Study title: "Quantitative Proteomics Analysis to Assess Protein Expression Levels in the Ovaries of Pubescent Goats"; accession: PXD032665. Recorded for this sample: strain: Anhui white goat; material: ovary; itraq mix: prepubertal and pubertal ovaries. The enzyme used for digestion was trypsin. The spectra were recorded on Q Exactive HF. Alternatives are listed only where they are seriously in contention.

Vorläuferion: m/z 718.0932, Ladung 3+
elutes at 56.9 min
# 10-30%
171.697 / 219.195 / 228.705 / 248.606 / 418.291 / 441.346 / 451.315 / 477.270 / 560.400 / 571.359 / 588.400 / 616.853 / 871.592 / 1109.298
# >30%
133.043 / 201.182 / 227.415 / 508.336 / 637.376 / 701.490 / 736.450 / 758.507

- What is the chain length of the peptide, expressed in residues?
  The peptide is 15 residues long.

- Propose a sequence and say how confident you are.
  (itraq8)-LGLLGLSNC(cam)LAVEGK(itraq8) 99%

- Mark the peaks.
  133.043: Imm-C(cam); 418.291: b1; 451.315: y1; 508.336: y2; 560.400: a3; 588.400: b3; 637.376: y3; 701.490: b4; 736.450: y4; 758.507: b5; 871.592: b6

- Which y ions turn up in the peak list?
  y1, y2, y3 and y4.